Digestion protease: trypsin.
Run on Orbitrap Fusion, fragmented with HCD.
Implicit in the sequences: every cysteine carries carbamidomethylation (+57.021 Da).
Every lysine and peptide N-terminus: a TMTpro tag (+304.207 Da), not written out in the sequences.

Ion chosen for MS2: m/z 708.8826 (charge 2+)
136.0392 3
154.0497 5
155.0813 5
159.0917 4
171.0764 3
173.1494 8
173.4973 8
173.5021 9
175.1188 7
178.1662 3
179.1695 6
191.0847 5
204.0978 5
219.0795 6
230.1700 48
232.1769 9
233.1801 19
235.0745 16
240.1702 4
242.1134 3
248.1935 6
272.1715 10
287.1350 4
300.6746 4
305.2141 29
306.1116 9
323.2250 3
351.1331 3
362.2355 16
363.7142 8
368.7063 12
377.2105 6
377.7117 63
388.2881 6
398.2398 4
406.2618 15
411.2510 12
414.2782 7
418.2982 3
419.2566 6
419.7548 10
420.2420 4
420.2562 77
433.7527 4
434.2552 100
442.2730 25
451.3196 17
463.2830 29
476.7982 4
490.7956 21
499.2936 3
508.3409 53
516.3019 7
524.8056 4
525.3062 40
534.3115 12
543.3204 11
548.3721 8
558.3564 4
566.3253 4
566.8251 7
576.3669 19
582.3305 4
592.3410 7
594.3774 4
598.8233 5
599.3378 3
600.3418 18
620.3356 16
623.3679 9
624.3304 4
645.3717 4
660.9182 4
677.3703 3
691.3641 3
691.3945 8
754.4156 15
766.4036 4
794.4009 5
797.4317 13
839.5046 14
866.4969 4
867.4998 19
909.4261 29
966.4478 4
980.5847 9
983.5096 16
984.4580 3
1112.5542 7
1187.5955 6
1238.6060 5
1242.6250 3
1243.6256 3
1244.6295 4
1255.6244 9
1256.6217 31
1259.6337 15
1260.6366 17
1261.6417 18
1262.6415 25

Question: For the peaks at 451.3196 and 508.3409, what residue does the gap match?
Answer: Difference 57.0213, in line with glycine (G) (residue mass 57.0215).

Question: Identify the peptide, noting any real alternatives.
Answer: EWSSDGK
Confidence in the match: highly likely, 90%

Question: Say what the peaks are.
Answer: 434.2552 = b1, 508.3409 = y2, 305.2141 = intact tag, 909.4261 = b5, 451.3196 = y1, 620.3356 = b2, 983.5096 = y6, 406.2618 = a1, 797.4317 = y5, 623.3679 = y3, 592.3410 = a2, 794.4009 = b4, 766.4036 = a4, 966.4478 = b6, 159.0917 = immonium W

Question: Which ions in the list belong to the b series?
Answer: b1, b2, b4, b5 and b6.

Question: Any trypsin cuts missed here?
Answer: Zero missed sites.

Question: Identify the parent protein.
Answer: Leukemia inhibitory factor receptor (Lifr, O70535), residues 540 to 546.